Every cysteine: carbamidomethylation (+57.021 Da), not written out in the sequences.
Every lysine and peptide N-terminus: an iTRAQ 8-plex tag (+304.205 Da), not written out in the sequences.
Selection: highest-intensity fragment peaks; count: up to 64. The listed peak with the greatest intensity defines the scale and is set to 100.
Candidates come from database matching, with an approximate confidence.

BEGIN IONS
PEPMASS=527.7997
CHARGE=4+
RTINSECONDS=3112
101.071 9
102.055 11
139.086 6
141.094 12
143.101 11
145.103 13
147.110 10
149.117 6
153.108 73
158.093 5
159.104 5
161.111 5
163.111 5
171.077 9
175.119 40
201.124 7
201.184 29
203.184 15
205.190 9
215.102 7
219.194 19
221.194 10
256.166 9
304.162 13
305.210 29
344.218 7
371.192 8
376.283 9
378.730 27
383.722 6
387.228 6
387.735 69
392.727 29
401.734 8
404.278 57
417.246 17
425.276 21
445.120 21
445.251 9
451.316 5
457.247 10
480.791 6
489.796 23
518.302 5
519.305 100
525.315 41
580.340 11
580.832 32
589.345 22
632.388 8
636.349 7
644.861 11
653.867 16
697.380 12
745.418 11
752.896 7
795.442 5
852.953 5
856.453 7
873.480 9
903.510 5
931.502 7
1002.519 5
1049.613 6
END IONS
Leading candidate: VDLT(-18.01)SEQAEKLER, probability 75%; or VDLTS(-18.01)EQAEKLER, probability 10%
Same sequence; the site is what is uncertain.
Neutral mass: 2107.170 Da
Marked peaks for the leading candidate:
m/z 101.071: Q immonium
m/z 102.055: E immonium
m/z 158.093: y1-NH3
m/z 171.077: internal T(-18.01)S
m/z 175.119: y1
m/z 304.162: y2
m/z 305.210: cleaved tag
m/z 376.283: a1
m/z 404.278: b1
m/z 417.246: y3
m/z 425.276: y4^2+
m/z 480.791: y5-H2O^2+
m/z 489.796: y5^2+
m/z 519.305: b2
m/z 525.315: y6^2+
m/z 580.340: y7-H2O^2+
m/z 580.832: y7-NH3^2+
m/z 589.345: y7^2+
m/z 632.388: b3
m/z 644.861: y8-H2O^2+
m/z 653.867: y8^2+
m/z 697.380: y9^2+
m/z 795.442: y11^2+
m/z 852.953: y12^2+
m/z 903.510: a6
m/z 931.502: b6
m/z 1049.613: y6

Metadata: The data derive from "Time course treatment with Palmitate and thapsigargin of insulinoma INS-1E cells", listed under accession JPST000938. Taxon: Rattus rattus. Protein cleavage by trypsin. Tandem mass spectra were obtained on LTQ Orbitrap Velos by means of HCD fragmentation.